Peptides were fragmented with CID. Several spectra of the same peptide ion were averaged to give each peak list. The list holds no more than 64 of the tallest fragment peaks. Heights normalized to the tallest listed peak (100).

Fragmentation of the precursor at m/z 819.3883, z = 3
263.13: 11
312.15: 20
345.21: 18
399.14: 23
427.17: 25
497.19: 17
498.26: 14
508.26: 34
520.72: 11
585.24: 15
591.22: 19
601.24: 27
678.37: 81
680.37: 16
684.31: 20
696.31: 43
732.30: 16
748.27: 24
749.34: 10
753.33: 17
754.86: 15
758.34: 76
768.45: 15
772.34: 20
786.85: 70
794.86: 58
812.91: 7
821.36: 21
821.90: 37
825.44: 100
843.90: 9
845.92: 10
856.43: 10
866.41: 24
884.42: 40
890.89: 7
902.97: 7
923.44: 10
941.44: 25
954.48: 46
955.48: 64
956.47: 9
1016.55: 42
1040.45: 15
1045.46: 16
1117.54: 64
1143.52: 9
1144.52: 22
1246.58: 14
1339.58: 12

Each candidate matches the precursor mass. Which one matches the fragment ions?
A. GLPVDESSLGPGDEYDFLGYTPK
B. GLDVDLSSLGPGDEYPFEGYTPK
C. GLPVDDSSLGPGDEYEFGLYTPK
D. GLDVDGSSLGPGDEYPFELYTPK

Option C.

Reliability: confident
Fragment assignments: [(312.15, "internal-PVD"), (345.21, "y3"), (399.14, "internal-PGDE"), (427.17, "internal-PVDD"), (497.19, "internal-YEFG"), (508.26, "y4"), (601.24, "internal-PVDDSS"), (678.37, "y6"), (684.31, "b7"), (749.34, "y13-H2O++"), (753.33, "b8-H2O"), (758.34, "y13++"), (786.85, "y14++"), (825.44, "y7"), (856.43, "a9"), (866.41, "b9-H2O"), (884.42, "b9"), (923.44, "b10-H2O"), (941.44, "b10"), (954.48, "y8"), (1045.46, "y19++"), (1117.54, "y9"), (1143.52, "y21++"), (1246.58, "y10"), (1339.58, "b14")]